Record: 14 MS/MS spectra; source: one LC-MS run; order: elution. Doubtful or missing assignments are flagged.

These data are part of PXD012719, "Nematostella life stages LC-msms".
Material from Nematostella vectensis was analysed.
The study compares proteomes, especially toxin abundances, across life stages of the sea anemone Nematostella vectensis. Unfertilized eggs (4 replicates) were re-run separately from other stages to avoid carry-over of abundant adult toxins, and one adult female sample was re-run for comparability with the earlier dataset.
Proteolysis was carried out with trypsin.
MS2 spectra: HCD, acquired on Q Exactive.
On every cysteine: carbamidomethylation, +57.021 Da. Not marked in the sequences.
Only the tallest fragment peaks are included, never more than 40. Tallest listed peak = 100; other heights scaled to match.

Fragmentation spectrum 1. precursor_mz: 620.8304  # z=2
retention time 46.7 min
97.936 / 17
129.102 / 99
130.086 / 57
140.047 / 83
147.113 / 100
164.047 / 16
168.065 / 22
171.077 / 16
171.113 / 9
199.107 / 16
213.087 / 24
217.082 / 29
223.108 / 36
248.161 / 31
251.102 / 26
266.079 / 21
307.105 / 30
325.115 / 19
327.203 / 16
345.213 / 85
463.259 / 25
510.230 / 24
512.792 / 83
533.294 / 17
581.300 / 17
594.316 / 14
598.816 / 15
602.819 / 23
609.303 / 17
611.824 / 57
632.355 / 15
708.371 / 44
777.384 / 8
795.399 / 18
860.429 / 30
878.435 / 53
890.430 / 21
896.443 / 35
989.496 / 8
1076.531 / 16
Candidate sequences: unidentified

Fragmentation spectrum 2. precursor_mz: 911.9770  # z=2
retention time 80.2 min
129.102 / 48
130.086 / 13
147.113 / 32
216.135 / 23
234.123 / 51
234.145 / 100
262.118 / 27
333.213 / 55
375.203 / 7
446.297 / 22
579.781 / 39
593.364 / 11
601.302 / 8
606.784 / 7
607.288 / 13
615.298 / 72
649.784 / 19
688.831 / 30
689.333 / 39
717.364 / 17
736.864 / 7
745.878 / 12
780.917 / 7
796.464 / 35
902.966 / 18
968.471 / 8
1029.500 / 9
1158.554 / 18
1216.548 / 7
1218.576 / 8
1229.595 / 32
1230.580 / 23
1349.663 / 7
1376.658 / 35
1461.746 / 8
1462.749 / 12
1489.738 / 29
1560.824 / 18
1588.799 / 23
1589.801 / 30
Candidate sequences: unidentified

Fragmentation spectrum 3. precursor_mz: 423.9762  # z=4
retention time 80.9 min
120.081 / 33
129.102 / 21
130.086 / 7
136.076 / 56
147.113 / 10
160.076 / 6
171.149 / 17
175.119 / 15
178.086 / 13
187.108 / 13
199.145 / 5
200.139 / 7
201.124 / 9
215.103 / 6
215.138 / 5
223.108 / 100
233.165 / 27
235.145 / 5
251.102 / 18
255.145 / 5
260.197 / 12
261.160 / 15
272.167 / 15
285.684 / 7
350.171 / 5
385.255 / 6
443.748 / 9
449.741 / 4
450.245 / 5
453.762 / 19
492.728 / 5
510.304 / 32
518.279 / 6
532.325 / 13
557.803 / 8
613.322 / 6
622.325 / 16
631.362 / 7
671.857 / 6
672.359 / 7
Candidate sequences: none found

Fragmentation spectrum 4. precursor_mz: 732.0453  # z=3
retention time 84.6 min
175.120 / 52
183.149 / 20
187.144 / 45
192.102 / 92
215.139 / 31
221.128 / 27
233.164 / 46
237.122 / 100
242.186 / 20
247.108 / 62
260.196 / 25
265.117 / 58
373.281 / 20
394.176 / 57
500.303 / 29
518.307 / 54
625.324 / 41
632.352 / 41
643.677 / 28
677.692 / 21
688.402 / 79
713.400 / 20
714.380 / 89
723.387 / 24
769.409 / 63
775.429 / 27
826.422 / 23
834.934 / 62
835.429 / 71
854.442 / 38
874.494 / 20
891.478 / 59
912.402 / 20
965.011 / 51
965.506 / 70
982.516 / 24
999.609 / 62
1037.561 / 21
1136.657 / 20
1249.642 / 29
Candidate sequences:
  YTFIEDCKHPESVTILIK selected as M+1	90%
Ions assigned: {"260.196": "y2", "373.281": "y3", "187.144": "y3^2", "999.609": "y9", "500.303": "y9^2", "1136.657": "y10", "834.934": "y14^2", "891.478": "y15^2", "965.011": "y16^2", "643.677": "y16^3", "265.117": "b2", "242.186": "y2-H2O", "826.422": "y14-NH3^2", "247.108": "b2-H2O", "394.176": "b3-H2O", "237.122": "a2", "835.429": "y14^2 13C", "965.506": "y16^2 13C"}

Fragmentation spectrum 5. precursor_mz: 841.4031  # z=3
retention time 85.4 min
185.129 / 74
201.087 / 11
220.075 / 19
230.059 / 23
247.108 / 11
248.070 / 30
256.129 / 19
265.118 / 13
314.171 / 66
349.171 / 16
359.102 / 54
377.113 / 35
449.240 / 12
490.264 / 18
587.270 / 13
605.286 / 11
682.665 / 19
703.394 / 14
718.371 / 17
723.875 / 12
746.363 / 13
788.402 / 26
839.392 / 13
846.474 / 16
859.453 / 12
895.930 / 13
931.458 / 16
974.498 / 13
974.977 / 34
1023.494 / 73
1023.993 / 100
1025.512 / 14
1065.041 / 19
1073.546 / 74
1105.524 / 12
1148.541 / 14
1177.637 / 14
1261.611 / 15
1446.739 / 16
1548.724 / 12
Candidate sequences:
  CSEPTSTEALGKLENSDLQLSDK	90%
Ions assigned: {"349.171": "y3", "703.394": "y6", "1148.541": "y10", "1261.611": "y11", "1446.739": "y13", "723.875": "y13^2", "974.498": "y18^2", "1073.546": "y20^2", "248.070": "b2", "377.113": "b3", "1065.041": "y20-NH3^2", "230.059": "b2-H2O", "359.102": "b3-H2O", "220.075": "a2", "314.171": "internal-EAL", "587.270": "internal-PTSTEA"}

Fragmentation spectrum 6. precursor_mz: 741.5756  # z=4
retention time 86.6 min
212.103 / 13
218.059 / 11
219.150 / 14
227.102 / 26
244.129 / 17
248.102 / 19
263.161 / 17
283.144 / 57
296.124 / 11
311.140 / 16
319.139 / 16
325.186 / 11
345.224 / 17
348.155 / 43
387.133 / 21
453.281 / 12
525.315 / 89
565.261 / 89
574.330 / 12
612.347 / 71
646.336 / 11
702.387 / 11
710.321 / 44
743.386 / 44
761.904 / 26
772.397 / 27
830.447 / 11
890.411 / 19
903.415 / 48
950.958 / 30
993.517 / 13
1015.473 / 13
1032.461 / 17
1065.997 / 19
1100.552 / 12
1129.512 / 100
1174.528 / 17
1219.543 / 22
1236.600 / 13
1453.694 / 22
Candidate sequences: no reliable match

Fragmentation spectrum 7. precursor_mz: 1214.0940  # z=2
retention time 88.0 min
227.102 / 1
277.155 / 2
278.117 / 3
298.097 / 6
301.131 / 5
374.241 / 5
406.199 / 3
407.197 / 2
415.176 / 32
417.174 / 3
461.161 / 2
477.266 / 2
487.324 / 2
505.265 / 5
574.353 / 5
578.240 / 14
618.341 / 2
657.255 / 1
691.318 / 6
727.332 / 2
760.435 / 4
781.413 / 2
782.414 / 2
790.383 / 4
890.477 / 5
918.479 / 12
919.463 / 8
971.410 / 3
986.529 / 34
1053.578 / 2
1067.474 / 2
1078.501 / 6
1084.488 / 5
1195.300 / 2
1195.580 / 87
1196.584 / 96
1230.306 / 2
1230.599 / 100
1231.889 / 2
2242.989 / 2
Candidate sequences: no reliable match

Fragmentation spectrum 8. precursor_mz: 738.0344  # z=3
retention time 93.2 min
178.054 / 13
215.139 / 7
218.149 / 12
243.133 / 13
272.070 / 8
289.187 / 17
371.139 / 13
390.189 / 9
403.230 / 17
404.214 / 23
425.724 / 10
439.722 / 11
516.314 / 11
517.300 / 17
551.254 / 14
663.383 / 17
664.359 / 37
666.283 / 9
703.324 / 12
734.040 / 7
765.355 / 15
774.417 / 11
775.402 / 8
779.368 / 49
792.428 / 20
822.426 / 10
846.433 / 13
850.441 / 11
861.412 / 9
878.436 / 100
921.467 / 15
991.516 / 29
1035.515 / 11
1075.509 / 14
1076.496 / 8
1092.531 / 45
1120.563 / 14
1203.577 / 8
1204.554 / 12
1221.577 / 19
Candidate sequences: no peptide assigned

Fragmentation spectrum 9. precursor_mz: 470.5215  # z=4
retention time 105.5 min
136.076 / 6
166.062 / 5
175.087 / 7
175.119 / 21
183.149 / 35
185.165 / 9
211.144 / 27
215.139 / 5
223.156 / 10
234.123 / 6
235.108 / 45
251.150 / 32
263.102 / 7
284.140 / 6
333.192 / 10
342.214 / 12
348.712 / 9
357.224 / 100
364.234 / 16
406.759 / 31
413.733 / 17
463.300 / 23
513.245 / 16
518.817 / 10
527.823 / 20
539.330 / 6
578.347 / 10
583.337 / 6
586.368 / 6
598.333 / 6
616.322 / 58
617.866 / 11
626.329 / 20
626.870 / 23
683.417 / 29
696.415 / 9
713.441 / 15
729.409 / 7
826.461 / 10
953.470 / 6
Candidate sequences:
  DFLHLPTEIVPATLRR selected as M+1	90%
Ions assigned: {"175.119": "y1", "713.441": "y6", "357.224": "y6^2", "406.759": "y7^2", "463.300": "y8^2", "527.823": "y9^2", "578.347": "y10^2", "626.870": "y11^2", "683.417": "y12^2", "539.330": "y14^3", "263.102": "b2", "513.245": "b4", "626.329": "b5", "953.470": "b8", "696.415": "y6-NH3", "348.712": "y6-NH3^2", "518.817": "y9-H2O^2", "617.866": "y11-H2O^2", "235.108": "a2", "598.333": "a5", "183.149": "internal-LP-CO", "211.144": "internal-LP", "215.139": "internal-TL", "223.156": "internal-LH-CO", "251.150": "internal-LH", "364.234": "internal-LHL"}

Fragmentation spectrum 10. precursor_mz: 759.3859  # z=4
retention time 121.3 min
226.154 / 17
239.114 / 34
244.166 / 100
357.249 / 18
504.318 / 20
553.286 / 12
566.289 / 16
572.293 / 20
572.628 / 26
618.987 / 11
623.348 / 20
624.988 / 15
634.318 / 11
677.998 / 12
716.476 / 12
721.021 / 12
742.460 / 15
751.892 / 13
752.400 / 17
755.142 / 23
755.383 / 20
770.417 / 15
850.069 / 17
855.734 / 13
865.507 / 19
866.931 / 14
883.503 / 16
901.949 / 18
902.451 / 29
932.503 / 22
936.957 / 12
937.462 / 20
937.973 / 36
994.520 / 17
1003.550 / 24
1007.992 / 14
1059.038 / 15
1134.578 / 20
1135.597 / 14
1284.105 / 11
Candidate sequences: no peptide assigned

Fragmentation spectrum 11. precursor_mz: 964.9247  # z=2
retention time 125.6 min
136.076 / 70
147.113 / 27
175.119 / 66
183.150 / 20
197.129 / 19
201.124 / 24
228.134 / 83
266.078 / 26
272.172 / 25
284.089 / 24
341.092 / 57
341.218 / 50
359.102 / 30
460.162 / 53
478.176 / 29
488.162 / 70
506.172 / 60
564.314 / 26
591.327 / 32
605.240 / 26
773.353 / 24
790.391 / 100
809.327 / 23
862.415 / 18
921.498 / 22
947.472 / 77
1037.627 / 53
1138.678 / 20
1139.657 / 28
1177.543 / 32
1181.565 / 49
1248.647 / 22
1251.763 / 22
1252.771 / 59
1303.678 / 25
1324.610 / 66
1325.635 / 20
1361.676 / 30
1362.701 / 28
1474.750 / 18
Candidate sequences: no peptide assigned

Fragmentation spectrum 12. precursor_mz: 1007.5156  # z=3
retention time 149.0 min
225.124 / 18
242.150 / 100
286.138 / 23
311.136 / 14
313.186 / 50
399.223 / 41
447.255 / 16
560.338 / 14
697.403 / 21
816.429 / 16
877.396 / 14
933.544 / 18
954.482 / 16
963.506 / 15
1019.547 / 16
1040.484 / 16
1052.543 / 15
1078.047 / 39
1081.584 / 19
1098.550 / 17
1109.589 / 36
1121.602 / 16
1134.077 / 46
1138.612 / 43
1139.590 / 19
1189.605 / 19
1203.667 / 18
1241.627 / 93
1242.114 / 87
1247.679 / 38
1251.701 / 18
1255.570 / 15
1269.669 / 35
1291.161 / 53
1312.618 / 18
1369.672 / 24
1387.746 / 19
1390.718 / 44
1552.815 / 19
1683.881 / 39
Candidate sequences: unidentified

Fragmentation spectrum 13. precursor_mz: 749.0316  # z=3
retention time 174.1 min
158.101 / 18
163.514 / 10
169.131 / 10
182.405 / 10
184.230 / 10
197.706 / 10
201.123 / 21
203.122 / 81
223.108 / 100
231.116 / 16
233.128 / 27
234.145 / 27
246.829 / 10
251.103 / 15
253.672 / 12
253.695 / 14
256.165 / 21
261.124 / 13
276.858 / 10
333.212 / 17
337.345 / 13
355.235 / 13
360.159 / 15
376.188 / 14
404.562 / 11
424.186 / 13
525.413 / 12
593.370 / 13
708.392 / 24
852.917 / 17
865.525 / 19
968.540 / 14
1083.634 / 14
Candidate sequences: unknown

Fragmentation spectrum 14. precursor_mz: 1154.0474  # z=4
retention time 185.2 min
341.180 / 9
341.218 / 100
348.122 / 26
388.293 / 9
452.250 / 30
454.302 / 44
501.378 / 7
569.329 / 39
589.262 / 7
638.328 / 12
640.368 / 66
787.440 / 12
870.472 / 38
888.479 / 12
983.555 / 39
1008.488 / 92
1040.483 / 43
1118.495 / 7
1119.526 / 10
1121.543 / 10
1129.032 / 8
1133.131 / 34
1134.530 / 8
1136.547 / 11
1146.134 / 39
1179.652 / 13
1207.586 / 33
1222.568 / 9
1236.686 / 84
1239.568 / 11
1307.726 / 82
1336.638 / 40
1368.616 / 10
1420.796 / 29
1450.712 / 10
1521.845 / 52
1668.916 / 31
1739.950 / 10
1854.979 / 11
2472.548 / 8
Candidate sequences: not identified